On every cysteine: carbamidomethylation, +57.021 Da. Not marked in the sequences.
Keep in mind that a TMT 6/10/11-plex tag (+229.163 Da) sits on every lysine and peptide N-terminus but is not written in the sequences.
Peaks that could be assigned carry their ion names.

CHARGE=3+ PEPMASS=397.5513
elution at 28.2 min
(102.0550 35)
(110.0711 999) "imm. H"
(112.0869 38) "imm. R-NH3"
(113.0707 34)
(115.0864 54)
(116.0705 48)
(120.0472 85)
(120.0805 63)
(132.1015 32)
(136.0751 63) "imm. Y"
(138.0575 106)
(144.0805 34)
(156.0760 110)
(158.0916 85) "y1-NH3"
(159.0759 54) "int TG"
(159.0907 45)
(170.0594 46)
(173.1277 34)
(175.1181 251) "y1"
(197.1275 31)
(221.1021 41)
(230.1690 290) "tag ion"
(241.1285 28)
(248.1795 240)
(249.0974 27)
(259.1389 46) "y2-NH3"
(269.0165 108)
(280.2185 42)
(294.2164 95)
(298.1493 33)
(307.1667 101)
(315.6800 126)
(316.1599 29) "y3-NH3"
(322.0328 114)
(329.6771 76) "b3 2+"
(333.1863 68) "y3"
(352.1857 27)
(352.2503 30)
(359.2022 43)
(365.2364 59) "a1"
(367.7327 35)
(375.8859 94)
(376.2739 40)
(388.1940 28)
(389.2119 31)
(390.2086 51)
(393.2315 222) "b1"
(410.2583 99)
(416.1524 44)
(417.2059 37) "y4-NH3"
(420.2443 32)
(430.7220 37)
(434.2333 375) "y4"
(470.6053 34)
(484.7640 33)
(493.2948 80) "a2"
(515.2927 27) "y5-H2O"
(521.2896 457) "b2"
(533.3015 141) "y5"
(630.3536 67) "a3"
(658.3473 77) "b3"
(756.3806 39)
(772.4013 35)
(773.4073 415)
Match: YQHVTGTR
Est. probability: 0.99
Modifications: only the fixed ones
Molecular formula: C49[13C]4H84N15[15N]O15
Bonds covered: 6 of 7
Protein match: Mitochondrial intermediate peptidase (Mipep, A6H611)
Taxon: Mus musculus
Residues the ladder does not order: G6-T7

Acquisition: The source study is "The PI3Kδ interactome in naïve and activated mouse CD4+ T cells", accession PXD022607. The sample was obtained from Mus musculus. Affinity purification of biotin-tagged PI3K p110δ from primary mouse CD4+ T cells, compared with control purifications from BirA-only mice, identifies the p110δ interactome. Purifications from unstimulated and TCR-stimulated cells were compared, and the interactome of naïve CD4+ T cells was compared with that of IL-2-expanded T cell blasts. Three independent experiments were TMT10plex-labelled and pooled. Conditions of this sample: material: CD4+ T cell blasts; extract: streptavidin affinity purification; mixed: p110δ-AviTag vs control pull-down, unstimulated vs TCR-stimulated. Proteolytic enzyme: trypsin. Which instrument and fragmentation? Q Exactive Plus and HCD.